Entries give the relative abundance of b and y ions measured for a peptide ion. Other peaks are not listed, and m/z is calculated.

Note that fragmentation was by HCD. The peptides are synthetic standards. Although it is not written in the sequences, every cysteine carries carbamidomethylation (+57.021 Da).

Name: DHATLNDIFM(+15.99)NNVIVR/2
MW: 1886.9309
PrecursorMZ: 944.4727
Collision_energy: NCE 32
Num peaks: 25
175.12 15 y1
253.09 100 b2
274.19 9 y2
324.13 57 b3
387.27 10 y3
425.18 31 b4
486.34 3 y4
538.26 11 b5
600.38 4 y5
652.30 10 b6
701.81 2 b12²⁺
714.43 9 y6
732.39 4 y12²⁺
767.33 15 b7
861.46 6 y7
880.42 10 b8
886.96 6 y15²⁺
1008.53 15 y8
1027.48 3 b9
1121.61 10 y9
1236.64 11 y10
1350.68 21 y11
1463.77 9 y12
1564.82 12 y13
1635.85 12 y14

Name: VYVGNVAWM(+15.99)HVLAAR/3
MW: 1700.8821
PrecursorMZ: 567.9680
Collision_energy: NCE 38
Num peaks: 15
175.12 64 y1
246.16 7 y2
263.14 87 b2
317.19 30 y3
333.71 17 y6²⁺
430.28 50 y4
500.26 5 y8²⁺
529.35 53 y5
535.78 17 y9²⁺
666.40 100 y6
670.85 6 y12²⁺
720.38 5 y13²⁺
813.44 22 y7
999.52 28 y8
1070.56 35 y9

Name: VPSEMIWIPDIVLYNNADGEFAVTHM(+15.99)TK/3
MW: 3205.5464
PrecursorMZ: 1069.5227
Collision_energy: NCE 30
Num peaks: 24
147.11 6 y1
197.13 9 b2
284.16 7 b3
395.20 24 y3
413.20 11 b4
532.25 28 y4
544.24 31 b5
568.77 11 y10²⁺
633.30 51 y5
657.33 30 b6
732.37 14 y6
803.41 13 y7
843.41 49 b7
950.48 10 y8
956.49 100 b8
1126.04 38 y20²⁺
1136.54 8 y10
1168.57 37 b10
1182.58 11 y21²⁺
1251.57 27 y11
1281.65 11 b11
1380.72 10 b12
1436.65 9 y13
1550.69 10 y14

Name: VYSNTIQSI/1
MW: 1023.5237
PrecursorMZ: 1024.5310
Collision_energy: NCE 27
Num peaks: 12
132.10 7 y1
219.13 4 y2
263.14 23 b2
347.19 55 y3
350.17 18 b3
460.28 14 y4
464.21 18 b4
565.26 100 b5
678.35 82 b6
762.40 12 y7
806.40 41 b7
893.44 21 b8

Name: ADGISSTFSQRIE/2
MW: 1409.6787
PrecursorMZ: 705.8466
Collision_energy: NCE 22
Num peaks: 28
148.06 6 y1
187.07 4 b2
244.09 30 b3
261.14 10 y2
357.18 39 b4
390.21 2 y6²⁺
417.25 17 y3
440.73 1 y7²⁺
444.21 16 b5
527.76 12 y9²⁺
531.24 8 b6
545.30 11 y4
575.78 18 b11²⁺
584.30 6 y10²⁺
612.81 20 y11²⁺
632.32 67 b12²⁺
632.34 67 y5
670.33 5 y12²⁺
779.40 50 y6
866.39 3 b9
880.45 35 y7
967.48 41 y8
994.45 3 b10
1054.52 100 y9
1150.55 6 b11
1167.60 3 y10
1224.62 2 y11
1263.63 1 b12

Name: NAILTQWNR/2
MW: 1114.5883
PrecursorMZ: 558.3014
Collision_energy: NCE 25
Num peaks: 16
175.12 2 y1
186.09 32 b2
289.16 4 y2
299.17 57 b3
352.68 2 y5²⁺
409.22 2 y6²⁺
412.26 7 b4
465.76 8 y7²⁺
475.24 10 y3
501.28 1 y8²⁺
513.30 2 b5
603.30 14 y4
704.35 54 y5
817.43 100 y6
930.52 35 y7
1001.55 1 y8

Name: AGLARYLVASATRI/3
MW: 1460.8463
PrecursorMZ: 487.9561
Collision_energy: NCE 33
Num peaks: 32
129.07 5 b2
132.10 1 y1
230.65 1 y4²⁺
235.15 1 b5²⁺
242.15 4 b3
274.16 4 y5²⁺
288.20 2 y2
309.68 2 y6²⁺
313.19 1 b4
316.68 4 b6²⁺
373.22 9 b7²⁺
389.25 23 y3
422.76 2 b8²⁺
458.27 1 b9²⁺
460.29 37 y4
469.29 12 b5
501.79 1 b10²⁺
547.32 87 y5
575.34 4 y10²⁺
610.86 28 y11²⁺
618.36 100 y6
632.35 25 b6
665.88 1 b13²⁺
667.40 13 y12²⁺
695.91 24 y13²⁺
717.43 33 y7
745.44 51 b7
830.51 1 y8
844.50 22 b8
915.54 4 b9
993.57 1 y9
1002.57 1 b10

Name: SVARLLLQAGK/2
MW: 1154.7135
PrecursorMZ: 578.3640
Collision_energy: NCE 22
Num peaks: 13
147.11 49 y1
204.13 70 y2
275.17 92 y3
403.23 51 y4
441.28 17 b8²⁺
476.80 24 b9²⁺
485.31 17 y9²⁺
516.31 23 y5
640.41 71 b6
753.50 79 b7
881.56 99 b8
952.59 100 b9
1009.62 84 b10

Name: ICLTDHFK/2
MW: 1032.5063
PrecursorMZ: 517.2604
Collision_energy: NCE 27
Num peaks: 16
147.11 6 y1
274.12 52 b2
294.18 7 y2
370.67 2 b6²⁺
380.70 1 y6²⁺
387.21 6 b3
431.24 11 y3
460.72 55 y7²⁺
488.25 1 b4
546.27 7 y4
603.28 1 b5
647.31 36 y5
740.34 3 b6
760.40 100 y6
887.41 3 b7
920.43 56 y7

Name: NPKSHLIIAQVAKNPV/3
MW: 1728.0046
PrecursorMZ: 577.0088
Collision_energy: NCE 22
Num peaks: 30
118.09 3 y1
212.10 2 b2
215.14 89 y2
329.18 12 y3
339.19 16 b6²⁺
340.20 2 b3
378.22 9 y7²⁺
395.73 59 b7²⁺
413.74 6 y8²⁺
452.27 58 b8²⁺
457.28 13 y4
470.28 12 y9²⁺
487.79 61 b9²⁺
526.83 3 y10²⁺
528.31 51 y5
551.82 61 b10²⁺
564.29 5 b5
601.36 64 b11²⁺
627.38 30 y6
636.87 22 b12²⁺
677.37 10 b6
700.92 27 b13²⁺
755.44 24 y7
757.94 100 b14²⁺
790.46 16 b7
826.48 22 y8
903.54 7 b8
939.56 12 y9
974.58 6 b9
1052.65 1 y10

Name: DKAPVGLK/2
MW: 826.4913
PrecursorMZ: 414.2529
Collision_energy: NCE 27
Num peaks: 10
147.11 49 y1
244.13 31 b2
315.17 27 b3
317.22 17 y3
356.74 24 y7²⁺
416.29 7 y4
513.34 95 y5
568.31 5 b6
584.38 100 y6
681.39 8 b7

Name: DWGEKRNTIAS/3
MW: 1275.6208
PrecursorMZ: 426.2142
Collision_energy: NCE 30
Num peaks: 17
106.05 100 y1
177.09 34 y2
302.11 42 b2
359.14 5 b3
391.22 10 y4
395.23 8 y7²⁺
443.71 2 b7²⁺
488.18 1 b4
488.26 33 y9²⁺
494.24 15 b8²⁺
550.78 8 b9²⁺
581.30 2 y10²⁺
586.30 5 b10²⁺
661.36 4 y6
789.46 3 y7
886.42 2 b7
987.46 2 b8

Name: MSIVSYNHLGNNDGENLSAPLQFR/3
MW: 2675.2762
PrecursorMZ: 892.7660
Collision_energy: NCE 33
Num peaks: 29
175.12 10 y1
219.08 24 b2
322.19 9 y2
330.70 9 y5²⁺
332.16 24 b3
366.21 1 y6²⁺
431.23 6 b4
450.25 8 y3
563.33 5 y4
660.38 75 y5
731.42 37 y6
795.37 1 b7
818.45 100 y7
931.54 19 y8
941.46 6 y17²⁺
1045.58 19 y9
1080.02 2 y19²⁺
1102.54 2 b10
1123.53 6 y20²⁺
1173.07 4 y21²⁺
1174.62 2 y10
1216.58 4 b11
1231.64 10 y11
1330.62 3 b12
1346.67 3 y12
1445.65 2 b13
1460.71 2 y13
1502.67 1 b14
1631.78 10 y15

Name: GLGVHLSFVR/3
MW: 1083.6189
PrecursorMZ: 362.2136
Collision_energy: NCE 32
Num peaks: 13
171.11 10 b2
175.12 30 y1
228.13 1 b3
274.19 5 y2
379.72 73 y6²⁺
421.26 11 y3
429.25 2 y7²⁺
457.76 9 y8²⁺
508.29 100 y4
514.31 1 y9²⁺
577.35 1 b6
621.37 100 y5
758.43 20 y6